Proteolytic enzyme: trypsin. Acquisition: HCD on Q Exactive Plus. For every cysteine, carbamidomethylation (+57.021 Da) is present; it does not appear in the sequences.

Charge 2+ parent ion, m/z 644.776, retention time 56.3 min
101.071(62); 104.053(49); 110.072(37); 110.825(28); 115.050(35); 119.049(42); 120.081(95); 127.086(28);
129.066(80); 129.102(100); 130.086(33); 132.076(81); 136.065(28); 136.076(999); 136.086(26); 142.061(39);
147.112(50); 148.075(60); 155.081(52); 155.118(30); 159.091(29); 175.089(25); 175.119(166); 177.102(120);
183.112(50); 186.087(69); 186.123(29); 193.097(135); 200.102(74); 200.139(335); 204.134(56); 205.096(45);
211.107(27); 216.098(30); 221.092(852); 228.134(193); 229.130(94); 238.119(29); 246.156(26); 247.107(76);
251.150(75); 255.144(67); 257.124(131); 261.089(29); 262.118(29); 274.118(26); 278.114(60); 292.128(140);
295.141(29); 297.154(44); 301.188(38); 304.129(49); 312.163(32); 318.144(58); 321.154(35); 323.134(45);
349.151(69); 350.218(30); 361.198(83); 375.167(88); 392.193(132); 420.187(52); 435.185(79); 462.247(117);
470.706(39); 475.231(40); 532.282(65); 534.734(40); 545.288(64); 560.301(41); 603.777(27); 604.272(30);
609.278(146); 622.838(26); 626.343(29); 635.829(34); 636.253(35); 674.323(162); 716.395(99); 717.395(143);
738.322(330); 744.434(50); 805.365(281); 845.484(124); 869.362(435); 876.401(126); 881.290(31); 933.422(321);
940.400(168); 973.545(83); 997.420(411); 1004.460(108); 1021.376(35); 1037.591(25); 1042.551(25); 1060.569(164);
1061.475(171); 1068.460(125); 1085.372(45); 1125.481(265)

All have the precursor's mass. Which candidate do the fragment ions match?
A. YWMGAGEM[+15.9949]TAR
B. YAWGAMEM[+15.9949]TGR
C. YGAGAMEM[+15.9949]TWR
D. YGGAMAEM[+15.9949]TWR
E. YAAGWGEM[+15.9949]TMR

C fits best. The counts of b and y ions that match are 3 for A, 3 for B, 17 for C, 13 for D and 2 for E.

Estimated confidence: very high, 99%
Ion assignments:
175.119  y1 +R
361.198  y2 +W
462.247  y3 +T
609.278  y4 +M[+15.9949]
738.322  y5 +E
869.362  y6 +M
435.185  y6(2+)
940.400  y7 +A
470.706  y7(2+)
997.420  y8 +G
1068.460  y9 +A
534.734  y9(2+)
1125.481  y10 +G
221.092  b2 +YG
292.128  b3 +A
349.151  b4 +G
420.187  b5 +A
674.323  y5-CH4SO
805.365  y6-CH4SO
876.401  y7-CH4SO
933.422  y8-CH4SO
1004.460  y9-CH4SO
1061.475  y10-CH4SO
274.118  b3-H2O
193.097  a2
321.154  a4
392.193  a5
101.071  internal GA-CO
129.066  internal GA
186.087  internal GAG
200.102  internal AGA
257.124  internal GAGA
261.089  internal ME
104.053  imm. M
136.076  imm. Y
159.091  imm. W